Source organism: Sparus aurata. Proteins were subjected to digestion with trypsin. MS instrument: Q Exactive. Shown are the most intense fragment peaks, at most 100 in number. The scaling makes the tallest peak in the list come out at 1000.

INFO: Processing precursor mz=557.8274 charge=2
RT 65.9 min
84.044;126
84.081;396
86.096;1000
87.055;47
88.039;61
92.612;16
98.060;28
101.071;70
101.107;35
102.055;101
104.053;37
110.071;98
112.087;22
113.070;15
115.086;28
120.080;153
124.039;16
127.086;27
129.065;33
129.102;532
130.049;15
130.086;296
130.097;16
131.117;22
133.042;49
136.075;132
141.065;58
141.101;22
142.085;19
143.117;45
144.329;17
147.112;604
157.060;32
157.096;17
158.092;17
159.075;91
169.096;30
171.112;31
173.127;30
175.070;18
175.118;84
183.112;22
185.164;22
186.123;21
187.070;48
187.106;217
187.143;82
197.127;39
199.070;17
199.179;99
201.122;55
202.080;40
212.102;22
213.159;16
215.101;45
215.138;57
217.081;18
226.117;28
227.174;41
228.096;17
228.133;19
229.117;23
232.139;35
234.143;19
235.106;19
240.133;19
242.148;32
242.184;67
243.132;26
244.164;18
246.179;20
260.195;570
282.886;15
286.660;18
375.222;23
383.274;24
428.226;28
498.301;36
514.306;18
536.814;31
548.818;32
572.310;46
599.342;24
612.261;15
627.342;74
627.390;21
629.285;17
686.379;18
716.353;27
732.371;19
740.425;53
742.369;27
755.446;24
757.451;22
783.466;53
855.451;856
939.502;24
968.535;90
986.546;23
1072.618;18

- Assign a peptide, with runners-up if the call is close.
  ILRDELDLK
Posterior probability: 0.99

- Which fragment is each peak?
  86.096 (immonium L/I), 855.451 (b7), 147.112 (y1), 260.195 (y2), 129.102 (y1-H2O), 84.081 (immonium K-NH3), 130.086 (y1-NH3), 84.044 (immonium E-H2O), 102.055 (immonium E), 199.179 (a2), 968.535 (b8), 627.342 (b5), 242.184 (y2-H2O), 88.039 (immonium D), 215.138 (internal EL-CO), 201.122 (internal LD-CO), 740.425 (b6), 227.174 (b2), 498.301 (b4), 101.107 (immonium K), 548.818 (parent-H2O++), 428.226 (b7++), 243.132 (internal EL), 383.274 (b3), 599.342 (y5-H2O), 229.117 (internal LD), 375.222 (y3), 112.087 (immonium R-NH3), 732.371 (y6)

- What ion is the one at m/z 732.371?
  m/z 732.371 is labelled y6, which refers to the last 6 residues (DELDLK), charge 1+.